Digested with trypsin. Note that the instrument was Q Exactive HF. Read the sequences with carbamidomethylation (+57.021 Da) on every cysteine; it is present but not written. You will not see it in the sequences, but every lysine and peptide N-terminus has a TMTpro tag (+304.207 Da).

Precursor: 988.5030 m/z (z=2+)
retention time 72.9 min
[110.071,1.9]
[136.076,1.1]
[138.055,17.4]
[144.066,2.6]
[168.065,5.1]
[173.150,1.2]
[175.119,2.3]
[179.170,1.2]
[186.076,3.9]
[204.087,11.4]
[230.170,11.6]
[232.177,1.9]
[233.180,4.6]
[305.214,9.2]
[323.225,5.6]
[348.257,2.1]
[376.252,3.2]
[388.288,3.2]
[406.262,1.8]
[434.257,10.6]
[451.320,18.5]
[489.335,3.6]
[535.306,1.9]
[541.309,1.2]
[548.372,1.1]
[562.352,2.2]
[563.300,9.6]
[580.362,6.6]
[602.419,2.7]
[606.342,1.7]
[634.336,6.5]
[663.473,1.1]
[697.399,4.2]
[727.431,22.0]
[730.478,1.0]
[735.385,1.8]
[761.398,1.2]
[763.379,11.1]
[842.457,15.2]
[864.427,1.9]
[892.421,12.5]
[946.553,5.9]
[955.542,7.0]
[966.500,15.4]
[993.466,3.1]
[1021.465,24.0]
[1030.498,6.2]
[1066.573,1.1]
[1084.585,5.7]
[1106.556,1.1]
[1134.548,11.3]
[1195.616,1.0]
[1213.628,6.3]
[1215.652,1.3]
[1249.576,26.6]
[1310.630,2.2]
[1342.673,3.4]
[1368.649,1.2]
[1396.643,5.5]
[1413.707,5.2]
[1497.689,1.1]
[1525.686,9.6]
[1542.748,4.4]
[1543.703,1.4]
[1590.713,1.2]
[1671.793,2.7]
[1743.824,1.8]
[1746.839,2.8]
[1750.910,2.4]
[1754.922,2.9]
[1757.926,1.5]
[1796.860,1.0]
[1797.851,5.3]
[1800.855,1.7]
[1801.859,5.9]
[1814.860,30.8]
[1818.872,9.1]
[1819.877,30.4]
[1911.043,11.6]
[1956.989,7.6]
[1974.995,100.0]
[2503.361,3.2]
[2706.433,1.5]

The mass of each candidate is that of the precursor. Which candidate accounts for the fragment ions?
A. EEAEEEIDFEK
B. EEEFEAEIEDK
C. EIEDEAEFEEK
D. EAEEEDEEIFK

A: EEAEEEIDFEK.

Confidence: 99%
Labelled peaks: 451.32 is y(1), 580.36 is y(2), 727.43 is y(3), 842.46 is y(4), 955.54 is y(5), 1084.59 is y(6), 1213.63 is y(7), 1342.67 is y(8), 1413.71 is y(9), 1542.75 is y(10), 434.26 is b(1), 563.30 is b(2), 634.34 is b(3), 763.38 is b(4), 892.42 is b(5), 1021.47 is b(6), 1134.55 is b(7), 1249.58 is b(8), 1396.64 is b(9), 1525.69 is b(10), 562.35 is y(2)-H2O, 1066.57 is y(6)-H2O, 1195.62 is y(7)-H2O, 406.26 is a(1), 535.31 is a(2), 606.34 is a(3), 735.39 is a(4), 864.43 is a(5), 993.47 is a(6), 1106.56 is a(7), 1368.65 is a(9), 1497.69 is a(10), 305.21 is tag ion